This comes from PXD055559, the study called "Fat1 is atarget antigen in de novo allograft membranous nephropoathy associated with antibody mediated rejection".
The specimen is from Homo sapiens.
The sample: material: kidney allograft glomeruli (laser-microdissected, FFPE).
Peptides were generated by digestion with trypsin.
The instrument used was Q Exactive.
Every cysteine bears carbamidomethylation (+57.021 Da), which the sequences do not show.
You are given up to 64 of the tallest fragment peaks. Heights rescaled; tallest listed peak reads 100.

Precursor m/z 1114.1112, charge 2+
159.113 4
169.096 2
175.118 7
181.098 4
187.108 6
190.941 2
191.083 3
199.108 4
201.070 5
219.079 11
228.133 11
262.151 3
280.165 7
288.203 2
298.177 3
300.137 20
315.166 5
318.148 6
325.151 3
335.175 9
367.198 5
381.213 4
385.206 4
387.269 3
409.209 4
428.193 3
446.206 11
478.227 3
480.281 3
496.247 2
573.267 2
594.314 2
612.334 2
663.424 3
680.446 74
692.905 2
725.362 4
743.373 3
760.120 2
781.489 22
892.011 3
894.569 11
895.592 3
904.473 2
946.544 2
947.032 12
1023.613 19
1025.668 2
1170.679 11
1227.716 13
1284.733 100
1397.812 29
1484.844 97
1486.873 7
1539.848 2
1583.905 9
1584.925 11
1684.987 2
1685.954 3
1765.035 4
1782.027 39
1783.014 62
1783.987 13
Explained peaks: {"159.113": "internal-SV-CO", "169.096": "internal-SV-H2O", "175.118": "y1", "181.098": "internal-PT-H2O", "187.108": "internal-SV", "191.083": "a2", "199.108": "internal-PT", "201.070": "b2-H2O", "219.079": "b2", "228.133": "internal-VQ", "280.165": "internal-PTV-H2O", "288.203": "y2", "298.177": "internal-PTV", "300.137": "b3-H2O", "315.166": "internal-SVQ", "318.148": "b3", "385.206": "internal-PTVS", "387.269": "y3", "428.193": "b4-H2O", "446.206": "b4", "663.424": "y6-NH3", "680.446": "y6", "725.362": "b7-H2O", "743.373": "b7", "781.489": "y7", "894.569": "y8", "946.544": "y18-H2O(2+)", "947.032": "y18-NH3(2+)", "1023.613": "y9", "1170.679": "y10", "1227.716": "y11", "1284.733": "y12", "1397.812": "y13", "1484.844": "y14", "1583.905": "y15", "1684.987": "y16", "1782.027": "y17"}
Top candidate: MSVQPTVSLGGFEITPPVVLR [0.99]
Modified residues: none | Molecular formula: C101H167N25O29S | Matched intensity: 78% | Source protein: Nucleophosmin (NPM1, P06748) | Position in protein: 81-101 | Taxon: Homo sapiens | Neutral mass: 2226.208 Da